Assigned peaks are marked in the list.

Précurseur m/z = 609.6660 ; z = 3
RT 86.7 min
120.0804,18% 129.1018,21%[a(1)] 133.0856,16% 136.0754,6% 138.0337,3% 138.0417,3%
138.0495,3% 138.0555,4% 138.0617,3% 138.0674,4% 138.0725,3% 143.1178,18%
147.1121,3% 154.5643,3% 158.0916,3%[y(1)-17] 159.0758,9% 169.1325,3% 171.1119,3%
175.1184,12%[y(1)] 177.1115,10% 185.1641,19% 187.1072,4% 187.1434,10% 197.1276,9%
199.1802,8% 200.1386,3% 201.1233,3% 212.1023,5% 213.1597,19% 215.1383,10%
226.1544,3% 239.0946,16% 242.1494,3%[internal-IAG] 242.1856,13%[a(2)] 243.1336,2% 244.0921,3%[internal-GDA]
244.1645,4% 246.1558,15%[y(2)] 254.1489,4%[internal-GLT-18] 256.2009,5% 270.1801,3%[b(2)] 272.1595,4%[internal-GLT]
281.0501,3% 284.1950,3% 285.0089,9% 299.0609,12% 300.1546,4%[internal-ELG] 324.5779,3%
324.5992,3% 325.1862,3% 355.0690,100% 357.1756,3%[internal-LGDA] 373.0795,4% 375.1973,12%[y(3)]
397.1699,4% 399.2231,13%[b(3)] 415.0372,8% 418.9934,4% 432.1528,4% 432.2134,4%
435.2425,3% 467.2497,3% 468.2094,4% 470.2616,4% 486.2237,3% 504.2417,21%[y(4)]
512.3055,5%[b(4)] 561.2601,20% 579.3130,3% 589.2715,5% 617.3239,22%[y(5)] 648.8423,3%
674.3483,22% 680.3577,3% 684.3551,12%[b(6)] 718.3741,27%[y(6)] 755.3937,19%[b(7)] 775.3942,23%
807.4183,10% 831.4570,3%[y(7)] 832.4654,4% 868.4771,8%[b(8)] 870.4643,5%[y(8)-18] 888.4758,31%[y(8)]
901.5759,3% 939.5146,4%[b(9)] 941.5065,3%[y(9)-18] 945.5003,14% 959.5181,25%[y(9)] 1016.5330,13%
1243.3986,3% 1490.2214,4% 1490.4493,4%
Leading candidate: (+57.02)-VLELGDAIAGLTLEEAR, tentative, 40% / VLE(+57.02)LGDAIAGLTLEEAR, speculative, 30%
The peaks do not settle the modification site.
Precursor neutral mass: 1825.976 Da

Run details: The sample comes from Triticum aestivum. Leaf TCA/acetone protein extraction, reduction, MMTS alkylation, trypsin digestion, C18 stage-tip cleanup, iTRAQ labelling, LC-MS/MS on Orbitrap Fusion. Recorded for this sample: material: leaf. The protein sample was treated with trypsin for digestion. Data acquired on Orbitrap Fusion.